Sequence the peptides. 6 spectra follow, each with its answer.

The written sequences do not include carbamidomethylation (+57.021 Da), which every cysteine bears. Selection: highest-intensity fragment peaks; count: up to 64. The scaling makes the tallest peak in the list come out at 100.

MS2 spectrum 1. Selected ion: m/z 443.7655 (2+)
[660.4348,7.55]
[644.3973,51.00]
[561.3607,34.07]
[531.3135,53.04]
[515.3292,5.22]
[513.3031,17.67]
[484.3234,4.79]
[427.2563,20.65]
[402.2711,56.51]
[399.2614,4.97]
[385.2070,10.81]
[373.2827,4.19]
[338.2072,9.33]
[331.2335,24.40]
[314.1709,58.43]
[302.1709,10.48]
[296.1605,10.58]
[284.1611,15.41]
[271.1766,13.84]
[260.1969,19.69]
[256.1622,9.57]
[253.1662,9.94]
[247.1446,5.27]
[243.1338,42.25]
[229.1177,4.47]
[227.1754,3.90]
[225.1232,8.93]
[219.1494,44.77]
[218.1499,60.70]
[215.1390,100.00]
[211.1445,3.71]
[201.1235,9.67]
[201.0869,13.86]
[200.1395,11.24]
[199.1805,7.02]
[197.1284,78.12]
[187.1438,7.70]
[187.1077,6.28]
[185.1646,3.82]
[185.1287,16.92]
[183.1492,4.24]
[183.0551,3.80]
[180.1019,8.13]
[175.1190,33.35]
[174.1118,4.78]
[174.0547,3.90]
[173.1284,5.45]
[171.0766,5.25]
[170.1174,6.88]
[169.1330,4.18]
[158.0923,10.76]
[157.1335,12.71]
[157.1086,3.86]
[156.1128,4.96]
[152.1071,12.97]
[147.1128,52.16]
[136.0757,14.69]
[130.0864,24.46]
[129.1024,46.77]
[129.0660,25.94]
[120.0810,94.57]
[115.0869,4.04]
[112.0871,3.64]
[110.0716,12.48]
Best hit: EILEALAK (99%)
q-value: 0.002 | Neutral mass: 885.516 Da | Order not shown by the fragments: E1-I2
Assignments: y1 = 147.1128, y2 = 218.1499, y3 = 331.2335, y4 = 402.2711, y5 = 531.3135, y6 = 644.3973, b2 = 243.1338, y1-H2O = 129.1024, y1-NH3 = 130.0864, y2-H2O = 200.1395, y2-NH3 = 201.1235, y5-H2O = 513.3031, b2-H2O = 225.1232, b3-H2O = 338.2072, a2 = 215.1390, internal LEA-H2O = 296.1605, internal LEA = 314.1709, internal EALA = 385.2070, internal ILEA = 427.2563

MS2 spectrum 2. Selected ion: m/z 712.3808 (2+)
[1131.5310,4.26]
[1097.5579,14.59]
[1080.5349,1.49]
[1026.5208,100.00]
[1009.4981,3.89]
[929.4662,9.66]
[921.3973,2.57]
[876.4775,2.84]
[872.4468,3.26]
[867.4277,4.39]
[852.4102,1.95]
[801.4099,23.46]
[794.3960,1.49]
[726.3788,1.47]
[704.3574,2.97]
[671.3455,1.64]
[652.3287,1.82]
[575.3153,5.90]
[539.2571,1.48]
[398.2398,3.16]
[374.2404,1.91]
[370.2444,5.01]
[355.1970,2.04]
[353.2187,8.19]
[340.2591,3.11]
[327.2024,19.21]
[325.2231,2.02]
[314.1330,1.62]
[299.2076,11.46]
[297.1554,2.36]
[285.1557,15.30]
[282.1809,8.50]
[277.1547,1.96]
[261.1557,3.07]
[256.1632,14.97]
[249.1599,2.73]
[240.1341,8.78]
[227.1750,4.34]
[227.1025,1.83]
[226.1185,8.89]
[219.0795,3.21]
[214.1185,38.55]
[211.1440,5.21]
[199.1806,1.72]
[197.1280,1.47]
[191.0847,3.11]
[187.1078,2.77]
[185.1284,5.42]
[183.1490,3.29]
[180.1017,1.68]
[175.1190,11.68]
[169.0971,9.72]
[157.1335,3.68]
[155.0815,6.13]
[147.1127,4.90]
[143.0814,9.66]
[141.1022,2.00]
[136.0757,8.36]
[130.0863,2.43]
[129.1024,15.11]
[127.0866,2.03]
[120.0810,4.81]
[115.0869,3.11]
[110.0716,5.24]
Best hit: AAALAPGAPESLAER (99%)
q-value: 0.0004 | Neutral mass: 1422.747 Da | Order not shown by the fragments: S11-E14
Assignments: y1 = 175.1190, y5 = 575.3153, y6 = 704.3574, y7 = 801.4099, y8 = 872.4468, y9 = 929.4662, y10 = 1026.5208, y11 = 1097.5579, b2 = 143.0814, b3 = 214.1185, b4 = 327.2024, b5 = 398.2398, y10-NH3 = 1009.4981, y11-NH3 = 1080.5349, a2 = 115.0869, a4 = 299.2076, a5 = 370.2444, internal PG-CO = 127.0866, internal AP-CO = 141.1022, internal PG = 155.0815, internal AL-CO = 157.1335, internal AP = 169.0971, internal AL = 185.1284, internal APG = 226.1185, internal PE = 227.1025, internal AAL = 256.1632, internal LAP = 282.1809, internal APGA = 297.1554, internal PES = 314.1330, internal ALAP = 353.2187

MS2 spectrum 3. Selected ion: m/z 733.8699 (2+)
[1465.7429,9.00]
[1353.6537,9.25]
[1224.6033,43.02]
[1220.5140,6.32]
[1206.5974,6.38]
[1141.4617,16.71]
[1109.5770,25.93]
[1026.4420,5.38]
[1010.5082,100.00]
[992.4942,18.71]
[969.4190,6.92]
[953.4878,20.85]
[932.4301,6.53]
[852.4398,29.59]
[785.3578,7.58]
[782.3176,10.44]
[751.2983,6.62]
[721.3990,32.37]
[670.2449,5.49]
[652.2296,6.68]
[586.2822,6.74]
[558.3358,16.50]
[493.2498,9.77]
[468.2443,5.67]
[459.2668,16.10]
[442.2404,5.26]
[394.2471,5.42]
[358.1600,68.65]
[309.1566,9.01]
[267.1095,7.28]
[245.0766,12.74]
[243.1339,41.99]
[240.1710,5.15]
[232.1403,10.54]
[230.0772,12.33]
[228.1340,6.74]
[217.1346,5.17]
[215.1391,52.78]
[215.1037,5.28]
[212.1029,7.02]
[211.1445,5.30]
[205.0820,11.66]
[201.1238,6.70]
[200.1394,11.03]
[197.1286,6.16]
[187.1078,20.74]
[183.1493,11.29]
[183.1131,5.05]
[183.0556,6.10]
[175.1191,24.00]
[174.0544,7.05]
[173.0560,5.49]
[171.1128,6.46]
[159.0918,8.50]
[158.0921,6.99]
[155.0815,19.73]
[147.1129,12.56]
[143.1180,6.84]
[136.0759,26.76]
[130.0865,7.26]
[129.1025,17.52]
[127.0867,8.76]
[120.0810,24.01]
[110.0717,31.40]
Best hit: IEDVGTMYVNLGR (99%)
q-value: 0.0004 | Neutral mass: 1465.725 Da | Order not shown by the fragments: N10-L11
Assignments: y1 = 175.1191, y2 = 232.1403, y4 = 459.2668, y5 = 558.3358, y6 = 721.3990, y7 = 852.4398, y8 = 953.4878, y9 = 1010.5082, y10 = 1109.5770, y11 = 1224.6033, y12 = 1353.6537, b2 = 243.1339, b3 = 358.1600, y1-NH3 = 158.0921, y4-NH3 = 442.2404, y8-H2O++ = 468.2443, y9-H2O = 992.4942, y11-H2O = 1206.5974, a2 = 215.1391, internal LG-CO = 143.1180, internal LG = 171.1128, internal DV-CO = 187.1078, internal NL-CO = 200.1394, internal DV = 215.1037, internal NL = 228.1340, internal ED = 245.0766, Y immonium = 136.0759

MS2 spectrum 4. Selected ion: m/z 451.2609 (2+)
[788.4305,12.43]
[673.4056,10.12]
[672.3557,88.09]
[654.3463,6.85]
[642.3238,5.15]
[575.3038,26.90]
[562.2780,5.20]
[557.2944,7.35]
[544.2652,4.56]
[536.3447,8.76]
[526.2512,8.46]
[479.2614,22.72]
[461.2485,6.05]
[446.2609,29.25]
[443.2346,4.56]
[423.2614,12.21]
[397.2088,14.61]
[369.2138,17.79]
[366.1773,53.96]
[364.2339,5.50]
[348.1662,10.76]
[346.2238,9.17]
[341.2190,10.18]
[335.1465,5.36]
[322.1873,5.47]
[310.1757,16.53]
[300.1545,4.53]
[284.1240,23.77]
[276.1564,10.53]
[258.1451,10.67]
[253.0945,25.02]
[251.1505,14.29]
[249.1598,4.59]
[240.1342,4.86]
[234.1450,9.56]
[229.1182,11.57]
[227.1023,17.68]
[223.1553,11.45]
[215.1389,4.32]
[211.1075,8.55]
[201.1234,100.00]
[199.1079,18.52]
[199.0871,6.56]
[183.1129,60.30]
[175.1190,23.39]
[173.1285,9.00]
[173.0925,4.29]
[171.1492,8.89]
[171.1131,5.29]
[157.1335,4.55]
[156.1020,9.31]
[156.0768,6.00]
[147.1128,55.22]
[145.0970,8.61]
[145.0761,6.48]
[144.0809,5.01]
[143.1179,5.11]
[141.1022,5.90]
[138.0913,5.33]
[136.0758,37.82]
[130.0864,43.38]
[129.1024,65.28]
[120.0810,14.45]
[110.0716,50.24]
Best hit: IDHILYK (99%)
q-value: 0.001 | Neutral mass: 900.507 Da | Order not shown by the fragments: none
Assignments: y1 = 147.1128, y2 = 310.1757, y3 = 423.2614, y4 = 536.3447, y5 = 673.4056, y6 = 788.4305, b2 = 229.1182, b3 = 366.1773, b4 = 479.2614, b4++ = 240.1342, y1-H2O = 129.1024, y1-NH3 = 130.0864, b2-H2O = 211.1075, b3-H2O = 348.1662, b4-H2O = 461.2485, a2 = 201.1234, internal HI-CO = 223.1553, internal HI = 251.1505, internal DH = 253.0945, internal HIL = 364.2339, H immonium = 110.0716, Y immonium = 136.0758

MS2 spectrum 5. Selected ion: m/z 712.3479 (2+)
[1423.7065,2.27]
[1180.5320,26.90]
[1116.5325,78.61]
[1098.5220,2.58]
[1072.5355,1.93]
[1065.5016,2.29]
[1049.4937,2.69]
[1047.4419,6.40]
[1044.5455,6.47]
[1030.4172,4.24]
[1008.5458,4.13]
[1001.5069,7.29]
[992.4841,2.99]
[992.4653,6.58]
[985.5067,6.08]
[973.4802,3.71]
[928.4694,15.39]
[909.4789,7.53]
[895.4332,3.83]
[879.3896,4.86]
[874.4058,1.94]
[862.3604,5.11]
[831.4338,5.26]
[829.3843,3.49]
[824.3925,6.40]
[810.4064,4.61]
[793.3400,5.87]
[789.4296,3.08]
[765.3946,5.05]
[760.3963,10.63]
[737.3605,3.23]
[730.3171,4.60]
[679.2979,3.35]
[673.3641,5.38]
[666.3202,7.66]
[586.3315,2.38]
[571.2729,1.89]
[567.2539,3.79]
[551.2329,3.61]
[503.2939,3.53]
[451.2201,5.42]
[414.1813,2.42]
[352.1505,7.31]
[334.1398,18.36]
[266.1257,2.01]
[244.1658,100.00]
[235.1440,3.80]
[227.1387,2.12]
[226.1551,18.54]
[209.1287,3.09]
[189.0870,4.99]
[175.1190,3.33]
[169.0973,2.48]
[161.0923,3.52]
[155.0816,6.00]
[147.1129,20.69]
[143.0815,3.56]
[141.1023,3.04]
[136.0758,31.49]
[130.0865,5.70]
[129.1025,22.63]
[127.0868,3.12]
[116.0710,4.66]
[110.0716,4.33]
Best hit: STYVVM[+15.9949]RPDDPK (99%)
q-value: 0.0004 | Neutral mass: 1422.681 Da | Order not shown by the fragments: S1-T2, M6-R7, P8-D9
Assignments: y1 = 147.1129, y2 = 244.1658, y5 = 571.2729, y7 = 874.4058, y8 = 973.4802, b2 = 189.0870, b3 = 352.1505, b4 = 451.2201, b9 = 1065.5016, b10 = 1180.5320, y1-H2O = 129.1025, y1-NH3 = 130.0865, y2-H2O = 226.1551, y2-NH3 = 227.1387, y7-CH4SO = 810.4064, y8-CH4SO = 909.4789, y9-CH4SO = 1008.5458, b3-H2O = 334.1398, b7-CH4SO = 789.4296, b9-CH4SO = 1001.5069, b10-CH4SO = 1116.5325, a2 = 161.0923, Y immonium = 136.0758

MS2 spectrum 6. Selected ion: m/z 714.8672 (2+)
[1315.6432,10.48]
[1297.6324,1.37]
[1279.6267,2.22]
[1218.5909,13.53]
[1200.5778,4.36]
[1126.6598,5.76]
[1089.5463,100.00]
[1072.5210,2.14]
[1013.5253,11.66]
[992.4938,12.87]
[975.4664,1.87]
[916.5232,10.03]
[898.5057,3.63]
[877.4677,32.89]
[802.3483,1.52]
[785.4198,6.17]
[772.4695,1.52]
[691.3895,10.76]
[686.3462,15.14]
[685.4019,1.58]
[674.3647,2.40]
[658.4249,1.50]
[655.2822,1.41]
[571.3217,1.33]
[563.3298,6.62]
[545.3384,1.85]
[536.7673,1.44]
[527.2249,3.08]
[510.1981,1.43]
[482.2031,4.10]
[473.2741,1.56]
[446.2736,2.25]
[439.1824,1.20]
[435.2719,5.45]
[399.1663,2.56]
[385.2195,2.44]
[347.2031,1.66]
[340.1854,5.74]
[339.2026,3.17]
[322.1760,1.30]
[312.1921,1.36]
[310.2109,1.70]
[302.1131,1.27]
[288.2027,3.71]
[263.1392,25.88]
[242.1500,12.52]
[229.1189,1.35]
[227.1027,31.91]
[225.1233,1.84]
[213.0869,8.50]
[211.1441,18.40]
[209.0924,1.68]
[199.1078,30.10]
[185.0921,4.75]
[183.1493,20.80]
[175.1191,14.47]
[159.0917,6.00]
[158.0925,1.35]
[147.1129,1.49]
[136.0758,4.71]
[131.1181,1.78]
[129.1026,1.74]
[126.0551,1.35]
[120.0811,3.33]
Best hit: IPEPDWQQFIR (99%)
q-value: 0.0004 | Neutral mass: 1427.720 Da | Order not shown by the fragments: none
Assignments: y1 = 175.1191, y2 = 288.2027, y3 = 435.2719, y4 = 563.3298, y5 = 691.3895, y6 = 877.4677, y7 = 992.4938, y8 = 1089.5463, y9 = 1218.5909, y10 = 1315.6432, b2 = 211.1441, b3 = 340.1854, y1-NH3 = 158.0925, y5-NH3 = 674.3647, y7-NH3 = 975.4664, y8-NH3 = 1072.5210, y8-NH3++ = 536.7673, y9-H2O = 1200.5778, y10-H2O = 1297.6324, b3-H2O = 322.1760, a2 = 183.1493, a3 = 312.1921, internal PD-CO = 185.0921, internal PE-CO = 199.1078, internal PE-H2O = 209.0924, internal PD = 213.0869, internal PE = 227.1027, internal DW = 302.1131, internal PDW = 399.1663, internal PEPD = 439.1824, internal PDWQ = 527.2249, internal PDWQQ = 655.2822, internal PDWQQF = 802.3483, F immonium = 120.0811, W immonium = 159.0917

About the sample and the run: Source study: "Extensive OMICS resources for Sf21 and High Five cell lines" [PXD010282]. Species listed for the study: Spodoptera frugiperda and Trichoplusia ni. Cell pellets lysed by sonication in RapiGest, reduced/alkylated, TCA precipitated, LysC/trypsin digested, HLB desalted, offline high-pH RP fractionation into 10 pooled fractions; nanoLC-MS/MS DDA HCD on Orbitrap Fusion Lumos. Peptides were generated by digestion with trypsin. The software merged each recognised isotope cluster into one peak at charge 1.